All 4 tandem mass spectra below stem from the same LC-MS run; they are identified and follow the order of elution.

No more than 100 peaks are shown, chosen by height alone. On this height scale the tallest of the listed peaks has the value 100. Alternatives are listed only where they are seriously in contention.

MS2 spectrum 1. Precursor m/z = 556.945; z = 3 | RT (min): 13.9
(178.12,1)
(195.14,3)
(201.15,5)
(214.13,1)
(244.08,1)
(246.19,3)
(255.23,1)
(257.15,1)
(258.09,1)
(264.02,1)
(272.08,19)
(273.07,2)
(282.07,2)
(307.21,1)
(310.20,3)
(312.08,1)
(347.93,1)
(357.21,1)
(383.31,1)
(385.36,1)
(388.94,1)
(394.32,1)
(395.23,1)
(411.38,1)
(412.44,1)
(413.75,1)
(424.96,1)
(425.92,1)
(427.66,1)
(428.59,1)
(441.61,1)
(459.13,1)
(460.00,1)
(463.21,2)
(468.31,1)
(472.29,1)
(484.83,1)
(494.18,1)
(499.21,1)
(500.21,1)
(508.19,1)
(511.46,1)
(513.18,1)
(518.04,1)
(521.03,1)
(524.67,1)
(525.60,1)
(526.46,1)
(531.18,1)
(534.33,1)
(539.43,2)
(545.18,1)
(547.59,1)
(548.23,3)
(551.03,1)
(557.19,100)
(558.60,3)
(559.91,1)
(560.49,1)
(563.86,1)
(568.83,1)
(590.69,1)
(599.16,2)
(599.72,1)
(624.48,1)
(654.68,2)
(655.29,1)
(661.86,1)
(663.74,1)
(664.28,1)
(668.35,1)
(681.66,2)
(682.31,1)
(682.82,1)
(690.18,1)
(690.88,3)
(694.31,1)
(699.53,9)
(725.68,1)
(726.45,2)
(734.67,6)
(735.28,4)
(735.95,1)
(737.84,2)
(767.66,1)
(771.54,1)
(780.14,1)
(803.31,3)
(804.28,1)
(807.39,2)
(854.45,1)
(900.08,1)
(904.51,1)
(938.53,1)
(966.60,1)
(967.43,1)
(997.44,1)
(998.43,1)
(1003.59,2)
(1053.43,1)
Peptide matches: {"GHSLGTASSHPHIDPR": "90%"}
Calculated monoisotopic mass: 1667.8128 Da | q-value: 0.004 | Protein's organism: Mus musculus | Measured neutral mass: 1667.813 Da
Labelled peaks:
ion	m/z
y2	272.08
y4	500.21
y6	734.67
y14^2+	737.84
b2	195.14
b3	282.07
b14^2+	699.53

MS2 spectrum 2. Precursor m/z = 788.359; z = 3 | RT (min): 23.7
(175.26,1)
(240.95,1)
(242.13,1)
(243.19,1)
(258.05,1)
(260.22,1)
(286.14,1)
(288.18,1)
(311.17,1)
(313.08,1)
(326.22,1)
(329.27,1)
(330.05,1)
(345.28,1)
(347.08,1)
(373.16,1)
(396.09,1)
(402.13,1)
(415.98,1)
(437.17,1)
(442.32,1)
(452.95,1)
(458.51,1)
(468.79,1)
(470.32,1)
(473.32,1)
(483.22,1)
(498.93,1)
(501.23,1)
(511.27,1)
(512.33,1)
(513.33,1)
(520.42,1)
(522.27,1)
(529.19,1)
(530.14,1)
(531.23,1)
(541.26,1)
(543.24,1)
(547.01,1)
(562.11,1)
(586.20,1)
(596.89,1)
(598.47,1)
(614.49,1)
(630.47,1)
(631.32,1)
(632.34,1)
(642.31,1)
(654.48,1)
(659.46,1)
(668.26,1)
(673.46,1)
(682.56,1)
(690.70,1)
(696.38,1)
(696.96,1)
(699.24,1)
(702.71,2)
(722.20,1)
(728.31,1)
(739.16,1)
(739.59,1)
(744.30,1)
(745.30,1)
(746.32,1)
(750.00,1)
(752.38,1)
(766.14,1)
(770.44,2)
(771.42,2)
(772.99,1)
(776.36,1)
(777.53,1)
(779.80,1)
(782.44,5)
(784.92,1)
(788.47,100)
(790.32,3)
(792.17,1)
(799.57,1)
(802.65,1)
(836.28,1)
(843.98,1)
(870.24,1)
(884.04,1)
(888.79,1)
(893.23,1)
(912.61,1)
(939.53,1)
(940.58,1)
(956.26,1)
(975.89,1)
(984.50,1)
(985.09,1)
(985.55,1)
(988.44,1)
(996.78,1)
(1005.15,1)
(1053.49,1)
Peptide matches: {"EEHGSGAADANQAEGHESNLIAR": "99%"}
Calculated monoisotopic mass: 2362.0534 Da | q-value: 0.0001 | Protein's organism: Mus musculus | Measured neutral mass: 2362.055 Da
Labelled peaks:
ion	m/z
y1	175.26
y6	673.46
y7	802.65
y8	939.53
y8^2+	470.32
y9	996.78
y18^2+	912.61
y19^2+	956.26
y20^2+	984.50
y21^3+	702.71
b3	396.09
b7	668.26
parent-H2O^3+	782.44
y8 isotope	940.58

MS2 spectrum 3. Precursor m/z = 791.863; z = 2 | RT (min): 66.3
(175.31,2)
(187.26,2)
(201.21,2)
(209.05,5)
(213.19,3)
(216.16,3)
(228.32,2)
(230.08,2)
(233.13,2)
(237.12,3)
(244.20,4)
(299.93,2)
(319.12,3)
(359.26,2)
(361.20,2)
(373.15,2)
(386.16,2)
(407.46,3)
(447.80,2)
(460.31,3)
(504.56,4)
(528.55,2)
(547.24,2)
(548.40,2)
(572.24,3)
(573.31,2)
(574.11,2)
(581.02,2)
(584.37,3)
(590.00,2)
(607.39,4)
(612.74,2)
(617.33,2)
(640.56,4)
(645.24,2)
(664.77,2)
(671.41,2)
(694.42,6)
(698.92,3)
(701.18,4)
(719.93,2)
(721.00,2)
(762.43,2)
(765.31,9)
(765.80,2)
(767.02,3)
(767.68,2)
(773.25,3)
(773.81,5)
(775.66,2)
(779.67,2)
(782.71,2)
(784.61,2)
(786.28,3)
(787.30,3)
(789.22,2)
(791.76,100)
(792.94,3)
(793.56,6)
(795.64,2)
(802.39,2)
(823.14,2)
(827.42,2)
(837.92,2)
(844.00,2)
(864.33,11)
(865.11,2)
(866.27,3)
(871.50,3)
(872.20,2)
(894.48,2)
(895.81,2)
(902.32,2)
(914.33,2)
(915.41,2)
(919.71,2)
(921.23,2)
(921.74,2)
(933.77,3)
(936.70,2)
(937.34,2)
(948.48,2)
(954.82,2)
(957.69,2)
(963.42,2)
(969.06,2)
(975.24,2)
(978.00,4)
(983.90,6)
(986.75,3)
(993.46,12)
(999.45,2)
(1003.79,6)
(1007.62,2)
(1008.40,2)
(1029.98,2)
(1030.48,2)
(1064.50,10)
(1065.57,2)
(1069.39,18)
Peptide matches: {"GDVSC[Carbamidomethyl]AEVASFVADR": "99%"}
Calculated monoisotopic mass: 1581.7093 Da | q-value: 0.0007 | Protein's organism: Mus musculus | Measured neutral mass: 1581.711 Da
Labelled peaks:
ion	m/z
y3	361.20
y4	460.31
y5	607.39
y6	694.42
y7	765.31
y8	864.33
y9	993.46
y10	1064.50
b4	359.26
b6	590.00
b6-H2O	572.24
b7-H2O	701.18
a3	244.20
y10 isotope	1065.57

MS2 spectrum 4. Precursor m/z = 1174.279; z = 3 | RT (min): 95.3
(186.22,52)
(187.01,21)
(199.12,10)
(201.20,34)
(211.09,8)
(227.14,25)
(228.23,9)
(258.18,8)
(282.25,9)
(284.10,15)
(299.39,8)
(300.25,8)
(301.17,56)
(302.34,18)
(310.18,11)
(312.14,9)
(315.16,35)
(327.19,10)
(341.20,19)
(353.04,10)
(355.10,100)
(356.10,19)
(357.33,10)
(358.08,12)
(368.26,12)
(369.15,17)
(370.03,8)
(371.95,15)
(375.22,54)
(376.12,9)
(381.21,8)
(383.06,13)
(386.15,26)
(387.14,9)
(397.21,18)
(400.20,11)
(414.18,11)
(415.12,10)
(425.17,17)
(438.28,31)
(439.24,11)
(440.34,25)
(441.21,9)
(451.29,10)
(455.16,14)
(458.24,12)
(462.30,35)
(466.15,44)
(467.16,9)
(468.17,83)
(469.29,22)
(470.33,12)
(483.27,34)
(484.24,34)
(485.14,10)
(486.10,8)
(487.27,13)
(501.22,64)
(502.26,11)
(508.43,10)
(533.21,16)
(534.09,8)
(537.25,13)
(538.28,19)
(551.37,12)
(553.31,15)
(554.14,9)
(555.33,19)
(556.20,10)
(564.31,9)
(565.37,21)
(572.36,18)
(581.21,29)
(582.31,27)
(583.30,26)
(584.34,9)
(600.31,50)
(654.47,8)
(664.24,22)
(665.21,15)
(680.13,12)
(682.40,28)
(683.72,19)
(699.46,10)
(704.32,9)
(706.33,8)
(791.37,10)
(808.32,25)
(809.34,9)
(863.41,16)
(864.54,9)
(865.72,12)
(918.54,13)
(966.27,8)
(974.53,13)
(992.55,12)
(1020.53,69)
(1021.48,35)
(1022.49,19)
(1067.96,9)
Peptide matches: {"SLNADVPEQLITPLVSLGHISMLAPDQFASPMK picked at isotope +1": "90%", "LPMQKLPTRPTYPGVLPTTMSTVMGLEPSSYK": "5%"}
The fragments do not clearly separate these candidates.
Calculated monoisotopic mass: 3518.8153 Da | Measured neutral mass: 3519.815 Da (M+1 peak)
Labelled peaks (best match):
ion	m/z
y3	375.22
y4	462.30
y5	533.21
y7	808.32
y9	1020.53
y16^2+	865.72
b2	201.20
b3	315.16
b4	386.15
b5	501.22
b6	600.31
y5-H2O^2+	258.18
y7-NH3	791.37
b4-NH3	369.15
b5-H2O	483.27
y3 isotope	376.12
b4 isotope	387.14
b5 isotope	502.26
y9 isotope	1021.48

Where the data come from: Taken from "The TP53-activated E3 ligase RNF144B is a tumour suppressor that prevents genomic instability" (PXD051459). Material from Mus musculus was analysed. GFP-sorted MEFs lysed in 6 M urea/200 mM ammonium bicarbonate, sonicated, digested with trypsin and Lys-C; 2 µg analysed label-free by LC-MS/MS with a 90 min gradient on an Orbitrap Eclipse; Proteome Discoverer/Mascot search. Recorded for this sample: material: oncogene-expressing (E1A, HRas G12V) mouse embryonic fibroblasts; genotype: control shRNA (Renilla); medium: DMEM with 10% FBS. Proteins were cut into peptides with trypsin. Tandem mass spectra were obtained on Orbitrap Eclipse by means of HCD fragmentation. The fragment scans are low resolution (about ±0.5 m/z).